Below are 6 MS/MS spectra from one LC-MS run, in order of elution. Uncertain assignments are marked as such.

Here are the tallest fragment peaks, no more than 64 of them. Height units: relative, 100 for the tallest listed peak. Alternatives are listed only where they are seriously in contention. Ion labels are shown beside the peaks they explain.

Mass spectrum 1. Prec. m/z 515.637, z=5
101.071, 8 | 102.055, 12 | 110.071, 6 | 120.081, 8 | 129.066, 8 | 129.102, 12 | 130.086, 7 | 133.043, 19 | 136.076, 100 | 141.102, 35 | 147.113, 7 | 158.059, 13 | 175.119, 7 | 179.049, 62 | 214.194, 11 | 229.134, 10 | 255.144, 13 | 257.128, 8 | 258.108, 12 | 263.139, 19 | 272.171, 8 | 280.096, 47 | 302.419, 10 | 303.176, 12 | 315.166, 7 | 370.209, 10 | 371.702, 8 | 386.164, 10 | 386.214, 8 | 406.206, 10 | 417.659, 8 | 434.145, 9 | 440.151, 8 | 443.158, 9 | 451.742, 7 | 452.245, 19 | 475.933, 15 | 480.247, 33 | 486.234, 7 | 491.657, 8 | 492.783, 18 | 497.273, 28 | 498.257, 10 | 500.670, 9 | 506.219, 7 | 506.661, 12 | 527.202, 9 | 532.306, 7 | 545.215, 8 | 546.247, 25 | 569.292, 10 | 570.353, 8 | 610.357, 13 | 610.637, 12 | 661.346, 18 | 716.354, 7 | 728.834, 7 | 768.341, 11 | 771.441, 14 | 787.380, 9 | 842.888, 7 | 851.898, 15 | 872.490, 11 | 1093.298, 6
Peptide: none found

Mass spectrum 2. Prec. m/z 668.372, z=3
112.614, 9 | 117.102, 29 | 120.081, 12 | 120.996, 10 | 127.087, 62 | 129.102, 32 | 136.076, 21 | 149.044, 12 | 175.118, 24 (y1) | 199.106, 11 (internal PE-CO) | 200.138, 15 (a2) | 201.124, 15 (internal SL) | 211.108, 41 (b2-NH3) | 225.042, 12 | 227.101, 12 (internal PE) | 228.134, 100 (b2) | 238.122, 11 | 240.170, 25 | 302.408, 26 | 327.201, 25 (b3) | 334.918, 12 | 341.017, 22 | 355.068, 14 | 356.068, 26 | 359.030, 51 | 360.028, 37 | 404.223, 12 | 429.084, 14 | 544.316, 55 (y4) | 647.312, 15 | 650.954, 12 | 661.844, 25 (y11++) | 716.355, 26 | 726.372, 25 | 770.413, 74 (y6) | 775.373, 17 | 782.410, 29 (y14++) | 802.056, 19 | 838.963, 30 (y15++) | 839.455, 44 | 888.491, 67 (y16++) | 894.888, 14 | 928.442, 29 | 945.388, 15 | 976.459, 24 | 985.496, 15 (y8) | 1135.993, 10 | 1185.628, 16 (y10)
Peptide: VQVLLGAHSLSQPEPSK[Carbamidomethyl]R, 0.70

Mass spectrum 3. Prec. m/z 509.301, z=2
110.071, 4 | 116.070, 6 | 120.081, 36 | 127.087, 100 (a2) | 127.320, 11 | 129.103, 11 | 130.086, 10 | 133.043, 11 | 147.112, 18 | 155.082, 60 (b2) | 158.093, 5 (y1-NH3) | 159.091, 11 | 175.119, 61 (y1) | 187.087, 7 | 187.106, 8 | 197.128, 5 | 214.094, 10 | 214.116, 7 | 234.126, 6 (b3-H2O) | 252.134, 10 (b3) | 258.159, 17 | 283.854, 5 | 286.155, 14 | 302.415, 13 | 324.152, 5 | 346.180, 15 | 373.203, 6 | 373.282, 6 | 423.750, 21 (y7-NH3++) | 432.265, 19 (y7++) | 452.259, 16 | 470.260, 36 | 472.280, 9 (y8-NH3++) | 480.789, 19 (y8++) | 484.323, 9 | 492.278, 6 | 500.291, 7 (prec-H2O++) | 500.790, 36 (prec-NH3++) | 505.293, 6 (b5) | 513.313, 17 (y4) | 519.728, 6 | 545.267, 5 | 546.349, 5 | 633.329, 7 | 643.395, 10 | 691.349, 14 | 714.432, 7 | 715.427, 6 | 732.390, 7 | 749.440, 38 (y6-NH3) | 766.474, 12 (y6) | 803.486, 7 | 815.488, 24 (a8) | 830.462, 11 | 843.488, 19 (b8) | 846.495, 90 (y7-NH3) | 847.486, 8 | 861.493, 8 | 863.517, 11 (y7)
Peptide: GPPPRPQLR, 0.95
Matched intensity: 59%; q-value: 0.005

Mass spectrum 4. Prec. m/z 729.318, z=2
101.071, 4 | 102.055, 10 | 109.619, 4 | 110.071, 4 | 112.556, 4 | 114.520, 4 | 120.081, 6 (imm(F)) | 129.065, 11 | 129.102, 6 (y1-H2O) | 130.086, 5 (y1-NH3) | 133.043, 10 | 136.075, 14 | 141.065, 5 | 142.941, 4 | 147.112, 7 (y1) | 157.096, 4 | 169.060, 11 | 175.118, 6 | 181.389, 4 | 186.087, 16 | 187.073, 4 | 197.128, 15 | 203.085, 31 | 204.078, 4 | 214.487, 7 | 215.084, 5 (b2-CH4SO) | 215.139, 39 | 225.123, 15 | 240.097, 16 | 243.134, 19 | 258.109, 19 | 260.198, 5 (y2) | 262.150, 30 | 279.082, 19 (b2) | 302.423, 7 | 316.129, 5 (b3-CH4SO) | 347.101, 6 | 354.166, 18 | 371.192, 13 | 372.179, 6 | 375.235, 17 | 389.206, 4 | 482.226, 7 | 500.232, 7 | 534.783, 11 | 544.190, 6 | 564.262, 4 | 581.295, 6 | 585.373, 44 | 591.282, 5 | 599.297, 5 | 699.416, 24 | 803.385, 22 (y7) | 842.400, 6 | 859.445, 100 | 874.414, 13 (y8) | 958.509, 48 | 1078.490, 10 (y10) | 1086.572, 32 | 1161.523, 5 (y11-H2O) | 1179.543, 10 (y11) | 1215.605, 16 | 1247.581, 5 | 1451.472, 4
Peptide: MM[Oxidation]TGFAPDTDDLK, 0.50 / M[Oxidation]MTGFAPDTDDLK, 0.25

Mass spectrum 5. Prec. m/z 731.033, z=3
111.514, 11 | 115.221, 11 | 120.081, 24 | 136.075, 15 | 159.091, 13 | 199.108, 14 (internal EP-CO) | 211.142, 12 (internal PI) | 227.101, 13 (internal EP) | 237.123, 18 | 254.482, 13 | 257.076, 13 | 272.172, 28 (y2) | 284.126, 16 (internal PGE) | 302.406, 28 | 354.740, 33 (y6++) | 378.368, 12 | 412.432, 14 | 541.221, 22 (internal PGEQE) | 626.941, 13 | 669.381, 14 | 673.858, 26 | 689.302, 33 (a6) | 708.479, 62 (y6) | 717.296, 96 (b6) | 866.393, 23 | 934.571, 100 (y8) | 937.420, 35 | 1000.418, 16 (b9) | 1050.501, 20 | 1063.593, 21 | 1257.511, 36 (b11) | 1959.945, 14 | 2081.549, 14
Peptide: DRGEC[Carbamidomethyl]VPGEQEPEPILIPR, 0.90
Matched intensity: 58%; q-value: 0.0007

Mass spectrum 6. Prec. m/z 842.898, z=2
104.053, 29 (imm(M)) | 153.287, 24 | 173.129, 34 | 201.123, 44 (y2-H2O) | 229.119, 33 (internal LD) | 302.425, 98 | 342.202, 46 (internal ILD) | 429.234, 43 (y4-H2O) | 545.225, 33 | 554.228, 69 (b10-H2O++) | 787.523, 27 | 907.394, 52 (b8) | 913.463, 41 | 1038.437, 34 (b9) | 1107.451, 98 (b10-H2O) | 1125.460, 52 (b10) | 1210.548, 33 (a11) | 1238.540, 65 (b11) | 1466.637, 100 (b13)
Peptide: YRGDQDATMSILDIS, 0.90
Matched intensity: 73%; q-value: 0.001

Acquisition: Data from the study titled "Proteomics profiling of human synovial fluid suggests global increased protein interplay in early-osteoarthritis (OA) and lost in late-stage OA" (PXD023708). Sample origin: Homo sapiens. Sample conditions: material: synovial fluid; clinical group: knee osteoarthritis. Proteolysis: trypsin. Instrument: Q Exactive HF-X; fragmentation: HCD.